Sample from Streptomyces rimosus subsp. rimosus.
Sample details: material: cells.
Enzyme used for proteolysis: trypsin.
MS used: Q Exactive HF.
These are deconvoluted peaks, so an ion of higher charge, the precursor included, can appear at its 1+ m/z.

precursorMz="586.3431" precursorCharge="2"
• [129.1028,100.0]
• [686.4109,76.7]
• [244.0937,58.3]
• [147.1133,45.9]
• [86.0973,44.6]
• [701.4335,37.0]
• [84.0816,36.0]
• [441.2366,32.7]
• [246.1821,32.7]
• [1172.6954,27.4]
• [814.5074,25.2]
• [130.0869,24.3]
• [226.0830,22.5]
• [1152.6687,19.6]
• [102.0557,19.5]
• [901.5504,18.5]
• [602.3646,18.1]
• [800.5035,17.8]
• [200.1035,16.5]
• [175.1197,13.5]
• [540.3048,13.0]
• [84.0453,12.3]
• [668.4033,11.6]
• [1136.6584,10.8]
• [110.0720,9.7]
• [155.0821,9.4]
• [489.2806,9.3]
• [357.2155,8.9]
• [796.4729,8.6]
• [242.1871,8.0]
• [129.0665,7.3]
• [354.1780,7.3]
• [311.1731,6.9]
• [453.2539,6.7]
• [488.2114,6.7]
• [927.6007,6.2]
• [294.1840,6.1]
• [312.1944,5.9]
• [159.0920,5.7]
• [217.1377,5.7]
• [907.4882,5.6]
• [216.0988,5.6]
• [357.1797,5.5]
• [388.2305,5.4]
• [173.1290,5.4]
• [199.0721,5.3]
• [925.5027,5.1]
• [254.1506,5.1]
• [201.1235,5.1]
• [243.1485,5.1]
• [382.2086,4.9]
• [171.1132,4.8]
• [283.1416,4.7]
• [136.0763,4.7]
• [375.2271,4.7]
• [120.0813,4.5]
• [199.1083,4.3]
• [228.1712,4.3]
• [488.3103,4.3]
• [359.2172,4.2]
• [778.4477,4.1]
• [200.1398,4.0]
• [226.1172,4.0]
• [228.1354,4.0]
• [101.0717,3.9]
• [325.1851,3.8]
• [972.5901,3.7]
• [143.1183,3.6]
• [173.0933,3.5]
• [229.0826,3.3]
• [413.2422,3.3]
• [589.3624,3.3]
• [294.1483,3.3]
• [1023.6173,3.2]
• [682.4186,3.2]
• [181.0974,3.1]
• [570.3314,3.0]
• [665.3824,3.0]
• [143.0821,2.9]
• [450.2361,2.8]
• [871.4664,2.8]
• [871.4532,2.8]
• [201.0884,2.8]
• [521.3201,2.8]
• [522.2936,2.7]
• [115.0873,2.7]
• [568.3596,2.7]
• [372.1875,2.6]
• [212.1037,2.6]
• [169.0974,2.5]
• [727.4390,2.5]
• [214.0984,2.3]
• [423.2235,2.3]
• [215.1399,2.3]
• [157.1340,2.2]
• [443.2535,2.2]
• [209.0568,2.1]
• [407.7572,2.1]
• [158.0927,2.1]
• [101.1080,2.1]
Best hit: AGAATVVLTGGVR (prob. 0.99)
Calculated monoisotopic mass: 1170.6721 Da | Precursor mass error: -0.4 ppm | Intensity explained: 20% | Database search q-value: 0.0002 | Taxon: Streptomyces rimosus | Residues whose order the peaks leave open: A1-G2, G10-V12
Fragment annotation: [(86.0973, "immonium L/I"), (101.0717, "a2+"), (129.0665, "b2+"), (158.0927, "y1-NH3+"), (175.1197, "y1+"), (200.1035, "b3+"), (216.0988, "internal-TGG"), (354.1780, "b5-H2O+"), (372.1875, "b5+"), (388.2305, "y4+"), (489.2806, "y5+"), (570.3314, "b7+"), (602.3646, "y6+"), (701.4335, "y7+"), (800.5035, "y8+"), (901.5504, "y9+"), (972.5901, "y10+")]